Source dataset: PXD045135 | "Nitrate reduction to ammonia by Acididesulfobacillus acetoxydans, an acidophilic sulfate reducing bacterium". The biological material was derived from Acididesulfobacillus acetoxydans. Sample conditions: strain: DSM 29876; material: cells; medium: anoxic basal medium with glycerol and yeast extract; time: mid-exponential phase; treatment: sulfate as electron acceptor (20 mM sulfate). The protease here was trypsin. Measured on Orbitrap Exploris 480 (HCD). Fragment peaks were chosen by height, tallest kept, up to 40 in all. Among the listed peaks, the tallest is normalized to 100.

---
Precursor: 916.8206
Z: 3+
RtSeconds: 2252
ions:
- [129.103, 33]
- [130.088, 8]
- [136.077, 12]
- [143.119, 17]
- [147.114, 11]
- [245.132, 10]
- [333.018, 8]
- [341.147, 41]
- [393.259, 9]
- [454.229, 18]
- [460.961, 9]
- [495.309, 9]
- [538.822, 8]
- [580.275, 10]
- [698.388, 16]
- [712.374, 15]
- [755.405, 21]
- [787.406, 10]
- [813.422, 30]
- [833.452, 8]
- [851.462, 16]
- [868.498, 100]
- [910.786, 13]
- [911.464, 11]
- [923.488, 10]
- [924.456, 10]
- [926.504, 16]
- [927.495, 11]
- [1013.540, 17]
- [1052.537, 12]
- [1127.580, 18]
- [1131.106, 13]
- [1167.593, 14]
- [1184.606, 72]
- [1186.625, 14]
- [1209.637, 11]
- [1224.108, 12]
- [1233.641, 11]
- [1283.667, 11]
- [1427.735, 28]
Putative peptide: GINDNKLIPDQLGSVGNSITSMTFVK (confidence 0.90)
Modifications: none | Calculated monoisotopic mass: 2747.4164 Da | Mass error: +8.6 ppm | Intensity explained: 69% | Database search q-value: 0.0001 | Protein's organism: Acididesulfobacillus acetoxydans | Stretches of unproven order: G1-L7, P9-L12, G13-S14, S21-T23, F24-V25
Assigned peaks: 868.50 = b8, 1184.61 = y11, 341.15 = int. PDQ, 129.10 = y1-H2O, 813.42 = y7, 1427.74 = y14, 755.41 = b7, 454.23 = int. IPDQ, 1127.58 = y10, 1013.54 = y9, 143.12 = a2, 851.46 = b8-NH3, 926.50 = y8, 712.37 = y6, 1167.59 = y11-NH3, 147.11 = y1, 1283.67 = y12, 393.26 = y3, 130.09 = y1-NH3